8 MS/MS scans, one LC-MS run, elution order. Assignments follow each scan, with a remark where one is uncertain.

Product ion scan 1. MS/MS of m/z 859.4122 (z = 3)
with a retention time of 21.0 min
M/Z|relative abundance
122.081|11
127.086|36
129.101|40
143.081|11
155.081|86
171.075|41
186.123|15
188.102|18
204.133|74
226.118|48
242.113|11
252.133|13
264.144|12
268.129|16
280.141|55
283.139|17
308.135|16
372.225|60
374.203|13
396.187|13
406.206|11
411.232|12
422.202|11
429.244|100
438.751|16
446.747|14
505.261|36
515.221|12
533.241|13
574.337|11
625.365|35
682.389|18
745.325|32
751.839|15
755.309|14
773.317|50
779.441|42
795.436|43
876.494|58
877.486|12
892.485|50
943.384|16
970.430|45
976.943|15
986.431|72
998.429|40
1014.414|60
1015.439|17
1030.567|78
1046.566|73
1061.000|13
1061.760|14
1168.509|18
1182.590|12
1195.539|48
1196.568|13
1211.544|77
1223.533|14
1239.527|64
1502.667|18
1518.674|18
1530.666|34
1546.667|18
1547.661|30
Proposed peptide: GDRGENGSP[+15.9949]GAPGAP[+15.9949]GHPGPPGPVGPAGK
Match confidence: 25%
Other contenders: GDRGENGSP[+15.9949]GAPGAPGHP[+15.9949]GPPGPVGPAGK 20%; GDRGENGSP[+15.9949]GAPGAPGHPGPP[+15.9949]GPVGPAGK 15%; GDRGENGSPGAP[+15.9949]GAP[+15.9949]GHPGPPGPVGPAGK 5%
Marked peaks (first sequence): 129.101 y1-H2O, 186.123 y2-H2O, 204.133 y2, 226.118 int GAP, 242.113 int P[+15.9949]GA, 252.133 int PGP, 283.139 int GAPG, 308.135 int P[+15.9949]GH, 372.225 y4, 396.187 int P[+15.9949]GAPG, 406.206 int PGPPG, 429.244 y5, 438.751 y10(2+), 515.221 b5, 625.365 y7, 682.389 y8, 745.325 a8, 755.309 b8-H2O, 773.317 b8, 779.441 y9, 876.494 y10, 943.384 b10, 986.431 a11, 1014.414 b11, 1030.567 y12, 1168.509 b13, 1211.544 a14, 1239.527 b14, 1518.674 a17, 1546.667 b17, 1547.661 b17 isotope

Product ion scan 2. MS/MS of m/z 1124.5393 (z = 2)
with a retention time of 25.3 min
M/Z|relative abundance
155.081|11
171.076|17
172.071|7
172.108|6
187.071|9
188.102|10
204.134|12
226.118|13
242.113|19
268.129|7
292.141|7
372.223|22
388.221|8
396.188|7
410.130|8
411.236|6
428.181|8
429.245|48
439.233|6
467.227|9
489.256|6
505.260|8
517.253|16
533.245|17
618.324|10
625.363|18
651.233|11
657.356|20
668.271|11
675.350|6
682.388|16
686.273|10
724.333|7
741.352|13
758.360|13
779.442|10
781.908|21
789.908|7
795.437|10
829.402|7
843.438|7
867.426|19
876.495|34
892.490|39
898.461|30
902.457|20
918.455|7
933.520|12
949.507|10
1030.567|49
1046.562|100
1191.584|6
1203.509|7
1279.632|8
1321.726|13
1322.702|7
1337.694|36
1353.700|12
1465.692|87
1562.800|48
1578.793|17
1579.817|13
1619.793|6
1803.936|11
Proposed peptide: GENGSP[+15.9949]GAPGAPGHPGPP[+15.9949]GPVGPAGK
Match confidence: 40%
Other contenders: GENGSP[+15.9949]GAPGAPGHP[+15.9949]GPPGPVGPAGK 15%; GENGSP[+15.9949]GAPGAP[+15.9949]GHPGPPGPVGPAGK 15%
Marked peaks (first sequence): 155.081 int PG, 171.076 int P[+15.9949]G, 172.071 int NG, 187.071 b2, 204.134 y2, 226.118 int GAP, 242.113 int P[+15.9949]GA, 268.129 int GPP[+15.9949], 292.141 int PGH, 372.223 y4, 396.188 int P[+15.9949]GAPG, 429.245 y5, 467.227 int P[+15.9949]GAPGA, 517.253 int PGAPGH, 625.363 y7, 668.271 b8-H2O, 682.388 y8, 686.273 b8, 781.908 y18(2+), 795.437 y9, 892.490 y10, 902.457 y21(2+), 949.507 y11, 1046.562 y12, 1337.694 y15, 1562.800 y18

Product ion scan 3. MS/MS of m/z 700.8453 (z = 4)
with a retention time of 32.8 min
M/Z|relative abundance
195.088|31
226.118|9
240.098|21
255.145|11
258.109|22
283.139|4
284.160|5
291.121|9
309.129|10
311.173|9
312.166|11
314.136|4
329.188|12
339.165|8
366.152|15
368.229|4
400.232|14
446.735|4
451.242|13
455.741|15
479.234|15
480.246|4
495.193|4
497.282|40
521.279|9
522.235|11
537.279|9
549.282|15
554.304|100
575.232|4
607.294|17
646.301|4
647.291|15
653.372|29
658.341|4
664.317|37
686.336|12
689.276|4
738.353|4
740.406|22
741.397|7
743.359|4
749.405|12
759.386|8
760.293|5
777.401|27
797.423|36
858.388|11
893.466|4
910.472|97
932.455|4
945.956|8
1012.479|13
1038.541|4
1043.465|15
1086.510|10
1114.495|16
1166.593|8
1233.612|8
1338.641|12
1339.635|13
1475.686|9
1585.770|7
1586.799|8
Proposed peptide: GHNGLQGLP[+15.9949]GIAGHHGDQGAP[+15.9949]GSVGPAGPR
Match confidence: 70%
Marked peaks: 195.088 b2, 226.118 int GPA, 240.098 int P[+15.9949]GS-H2O, 255.145 y2-NH3, 258.109 int P[+15.9949]GS, 283.139 int GPAG, 284.160 int GLP[+15.9949], 291.121 b3-H2O, 309.129 b3, 312.166 y3-NH3, 366.152 b4, 400.232 y4, 446.735 y10-H2O(2+), 451.242 a5, 455.741 y10(2+), 479.234 b5, 497.282 y5, 537.279 y6-NH3, 554.304 y6, 607.294 b6, 646.301 b7-H2O, 647.291 b7-NH3, 653.372 y7, 664.317 b7, 738.353 y16(2+), 740.406 y8, 749.405 a8, 759.386 b8-H2O, 777.401 b8, 797.423 y9, 910.472 y10, 945.956 b20(2+), 1012.479 y22(2+), 1038.541 y12, 1166.593 y13, 1338.641 y15, 1339.635 y15 isotope, 1475.686 y16

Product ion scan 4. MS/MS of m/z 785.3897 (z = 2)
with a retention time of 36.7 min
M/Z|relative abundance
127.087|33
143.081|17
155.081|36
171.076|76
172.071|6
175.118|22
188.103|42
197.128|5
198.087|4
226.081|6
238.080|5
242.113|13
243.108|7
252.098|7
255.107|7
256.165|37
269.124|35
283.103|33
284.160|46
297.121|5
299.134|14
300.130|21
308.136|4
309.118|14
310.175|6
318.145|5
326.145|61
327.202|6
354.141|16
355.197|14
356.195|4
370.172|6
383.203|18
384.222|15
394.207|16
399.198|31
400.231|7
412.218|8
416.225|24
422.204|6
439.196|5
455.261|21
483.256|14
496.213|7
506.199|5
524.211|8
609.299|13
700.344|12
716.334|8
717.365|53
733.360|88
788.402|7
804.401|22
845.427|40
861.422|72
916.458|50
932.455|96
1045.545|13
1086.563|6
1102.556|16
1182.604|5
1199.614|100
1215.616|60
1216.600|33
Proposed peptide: GANGAPGIAGAP[+15.9949]GFP[+15.9949]GAR
Match confidence: 70%
Marked peaks: 175.118 y1, 226.081 b3-NH3, 242.113 int GAP[+15.9949], 243.108 b3, 283.103 b4-NH3, 299.134 int GAP[+15.9949]G, 300.130 b4, 318.145 int P[+15.9949]GF, 354.141 b5-NH3, 399.198 y4-NH3, 416.225 y4, 716.334 y7-NH3, 733.360 y7, 804.401 y8, 861.422 y9, 932.455 y10, 1045.545 y11, 1102.556 y12, 1199.614 y13

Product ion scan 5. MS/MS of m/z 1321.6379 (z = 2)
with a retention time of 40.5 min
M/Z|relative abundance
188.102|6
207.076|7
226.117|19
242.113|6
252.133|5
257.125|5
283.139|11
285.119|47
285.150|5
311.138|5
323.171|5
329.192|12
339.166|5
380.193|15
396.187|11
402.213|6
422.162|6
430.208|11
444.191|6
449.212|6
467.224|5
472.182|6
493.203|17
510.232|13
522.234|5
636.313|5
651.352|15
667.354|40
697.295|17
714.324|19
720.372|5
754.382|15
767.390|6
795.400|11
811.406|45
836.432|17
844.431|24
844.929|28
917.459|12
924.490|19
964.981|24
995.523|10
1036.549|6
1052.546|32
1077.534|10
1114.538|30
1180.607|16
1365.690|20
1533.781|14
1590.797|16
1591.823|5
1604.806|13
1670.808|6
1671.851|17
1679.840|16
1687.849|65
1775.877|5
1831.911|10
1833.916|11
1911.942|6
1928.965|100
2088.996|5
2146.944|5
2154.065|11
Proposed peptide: GFP[+15.9949]GNPGAPGSPGPAGQQGAIGSP[+15.9949]GPAGPR
Match confidence: 65%
Marked peaks: 226.117 int PGA, 242.113 int PGS, 252.133 int PGP, 257.125 int QQ, 283.139 int GAPG, 285.119 int P[+15.9949]GN, 323.171 int PGAP, 329.192 y3, 339.166 int PGSP, 380.193 int PGAPG, 396.187 int PGSPG, 467.224 int PGAPGS, 472.182 b5-NH3, 510.232 int P[+15.9949]GNPGA, 667.354 y7, 697.295 b8-NH3, 714.324 b8, 754.382 y8, 767.390 y17(2+), 811.406 y9, 844.431 y19(2+), 844.929 y19(2+) isotope, 924.490 y10, 964.981 y22(2+), 995.523 y11, 1052.546 y12, 1077.534 y25(2+), 1180.607 y13, 1365.690 y15, 1533.781 y17, 1590.797 y18, 1670.808 y19-NH3, 1687.849 y19, 1831.911 y21, 1911.942 y22-NH3, 1928.965 y22, 2088.996 b24, 2154.065 y25

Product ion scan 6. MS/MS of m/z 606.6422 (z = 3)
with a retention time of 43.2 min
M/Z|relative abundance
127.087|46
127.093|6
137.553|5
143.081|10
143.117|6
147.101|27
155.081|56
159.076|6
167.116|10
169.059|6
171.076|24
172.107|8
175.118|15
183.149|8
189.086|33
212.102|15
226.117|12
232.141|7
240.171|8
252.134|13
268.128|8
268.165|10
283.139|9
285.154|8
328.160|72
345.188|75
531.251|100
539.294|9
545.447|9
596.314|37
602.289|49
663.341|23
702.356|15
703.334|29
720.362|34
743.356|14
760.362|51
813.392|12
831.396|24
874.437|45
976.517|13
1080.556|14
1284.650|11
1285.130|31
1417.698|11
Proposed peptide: GPP[+15.9949]GPQGLPGLAGTAGEP[+15.9949]GR
Match confidence: 55%
Marked peaks: 127.087 a2, 143.081 int P[+15.9949]G-CO, 155.081 b2, 159.076 int GT, 171.076 int P[+15.9949]G, 175.118 y1, 226.117 int PQ, 232.141 y2, 268.128 b3, 268.165 int GLP, 283.139 int GPQ, 328.160 y3-NH3, 345.188 y3, 531.251 y5, 602.289 y6, 702.356 b8-H2O, 703.334 y7, 720.362 b8, 760.362 y8, 813.392 y9-H2O, 831.396 y9, 874.437 b10, 1080.556 y12-H2O

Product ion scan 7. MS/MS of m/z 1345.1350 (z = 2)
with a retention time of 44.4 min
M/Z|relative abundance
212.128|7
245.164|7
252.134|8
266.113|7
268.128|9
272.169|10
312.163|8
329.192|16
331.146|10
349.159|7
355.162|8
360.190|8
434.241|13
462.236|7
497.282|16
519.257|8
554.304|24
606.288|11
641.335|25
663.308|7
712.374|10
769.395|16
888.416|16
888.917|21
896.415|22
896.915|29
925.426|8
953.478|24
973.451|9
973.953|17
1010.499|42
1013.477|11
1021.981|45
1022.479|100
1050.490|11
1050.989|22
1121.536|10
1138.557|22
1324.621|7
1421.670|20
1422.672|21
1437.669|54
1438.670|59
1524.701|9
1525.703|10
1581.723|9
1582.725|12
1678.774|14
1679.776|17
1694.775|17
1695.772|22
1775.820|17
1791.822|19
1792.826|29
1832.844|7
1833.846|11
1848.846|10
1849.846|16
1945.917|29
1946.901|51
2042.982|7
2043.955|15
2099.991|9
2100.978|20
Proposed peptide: no confident match

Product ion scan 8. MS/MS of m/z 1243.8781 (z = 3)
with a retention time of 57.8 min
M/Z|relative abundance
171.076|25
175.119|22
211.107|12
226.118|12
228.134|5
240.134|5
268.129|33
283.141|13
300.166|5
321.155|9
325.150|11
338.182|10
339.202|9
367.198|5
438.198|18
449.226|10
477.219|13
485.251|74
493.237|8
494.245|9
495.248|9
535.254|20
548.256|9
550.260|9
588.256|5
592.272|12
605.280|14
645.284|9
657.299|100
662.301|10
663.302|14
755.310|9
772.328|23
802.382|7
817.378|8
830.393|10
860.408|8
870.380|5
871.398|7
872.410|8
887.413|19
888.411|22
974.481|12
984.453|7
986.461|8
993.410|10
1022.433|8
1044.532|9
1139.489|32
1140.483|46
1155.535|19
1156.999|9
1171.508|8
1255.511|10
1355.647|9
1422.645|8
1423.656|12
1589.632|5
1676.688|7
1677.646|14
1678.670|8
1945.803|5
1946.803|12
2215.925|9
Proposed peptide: GPQGHQGPAGPP[+15.9949]GPP[+15.9949]GP[+15.9949]P[+15.9949]GPPGVSGGGYDFGYDGDFYR
Match confidence: 10%
Other contenders: GPQGHQGPAGPP[+15.9949]GP[+15.9949]P[+15.9949]GPP[+15.9949]GPPGVSGGGYDFGYDGDFYR 10%; GPQGHQGPAGPP[+15.9949]GPP[+15.9949]GP[+15.9949]PGPP[+15.9949]GVSGGGYDFGYDGDFYR 10%; GPQGHQGPAGPP[+15.9949]GP[+15.9949]P[+15.9949]GPPGPP[+15.9949]GVSGGGYDFGYDGDFYR 10%
Marked peaks (first sequence): 171.076 int P[+15.9949]G, 175.119 y1, 211.107 int PP[+15.9949], 226.118 int PQ, 268.129 int GPP[+15.9949], 283.141 b3, 321.155 y2-NH3, 325.150 int GPP[+15.9949]G, 338.182 y2, 438.198 int P[+15.9949]GPP[+15.9949]G, 449.226 a5, 477.219 b5, 485.251 y3, 493.237 int PAGPP[+15.9949]G, 535.254 int PP[+15.9949]GPP[+15.9949]G, 548.256 int PQGHQ, 588.256 b6-NH3, 605.280 b6, 657.299 y5, 662.301 b7, 772.328 y6, 830.393 b9, 870.380 b10-NH3, 887.413 b10, 1139.489 y9

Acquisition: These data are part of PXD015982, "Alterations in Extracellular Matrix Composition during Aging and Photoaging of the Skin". Species: Homo sapiens. The sample: material: skin, inner arm (sun-protected); extract: insoluble ECM fraction (CNBr digest). The digestion used trypsin. Tandem mass spectra were obtained on LTQ Orbitrap Velos.